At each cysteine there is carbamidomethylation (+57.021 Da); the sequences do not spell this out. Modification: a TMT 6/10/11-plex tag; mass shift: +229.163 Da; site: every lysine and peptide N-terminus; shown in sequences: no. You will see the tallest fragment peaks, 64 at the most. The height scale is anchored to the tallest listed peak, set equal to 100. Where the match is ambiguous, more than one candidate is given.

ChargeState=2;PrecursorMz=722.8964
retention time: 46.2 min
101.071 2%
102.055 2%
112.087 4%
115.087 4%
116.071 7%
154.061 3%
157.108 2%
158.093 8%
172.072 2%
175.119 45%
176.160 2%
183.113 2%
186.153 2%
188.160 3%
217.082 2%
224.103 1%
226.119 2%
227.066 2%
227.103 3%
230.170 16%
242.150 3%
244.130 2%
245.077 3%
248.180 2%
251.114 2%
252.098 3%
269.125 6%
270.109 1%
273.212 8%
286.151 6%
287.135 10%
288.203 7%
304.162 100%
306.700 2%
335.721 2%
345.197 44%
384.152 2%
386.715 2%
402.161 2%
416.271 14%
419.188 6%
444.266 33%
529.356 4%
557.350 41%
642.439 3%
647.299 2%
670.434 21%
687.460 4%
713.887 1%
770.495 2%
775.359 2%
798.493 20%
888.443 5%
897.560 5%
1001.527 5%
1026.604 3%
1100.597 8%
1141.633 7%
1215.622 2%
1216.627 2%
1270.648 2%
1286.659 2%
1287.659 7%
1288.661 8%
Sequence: DVLLQVEDER - almost certain
Monoisotopic mass: 1443.7772 Da
Source protein: Myosin-9 (Myh9, Q8VDD5)
Protein positions: 1846-1855
Neutral mass: 1443.778 Da
Annotation:
imm(Q) 101.071
imm(E) 102.055
imm(R-17) 112.087
y1-18 157.108
y1-17 158.093
y1 175.119
internal ED-28 217.082
internal ED-18 227.066
whole tag 230.170
internal LQ 242.150
internal ED 245.077
y2-18 286.151
y2-17 287.135
y2 304.162
b1 345.197
y3-17 402.161
a2 416.271
y3 419.188
b2 444.266
a3 529.356
b3 557.350
a4 642.439
y5 647.299
b4 670.434
precursor-18(2+) 713.887
a5 770.495
y6 775.359
b5 798.493
y7 888.443
b6 897.560
y8 1001.527
b7 1026.604
y9 1100.597
b8 1141.633

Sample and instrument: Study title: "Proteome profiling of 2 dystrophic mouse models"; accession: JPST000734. Sample origin: Mus musculus. Recorded for this sample: strain: C57BL/6 background; material: tibialis anterior muscle; health: mixed: healthy and Duchenne muscular dystrophy models; multiplexed genotypes: wild type, mdx, mdx52 (3 mice each); fraction: IEF fraction 07. The proteins were cleaved with trypsin. The peptide ions were fragmented by HCD; the mass spectrometer was Q Exactive.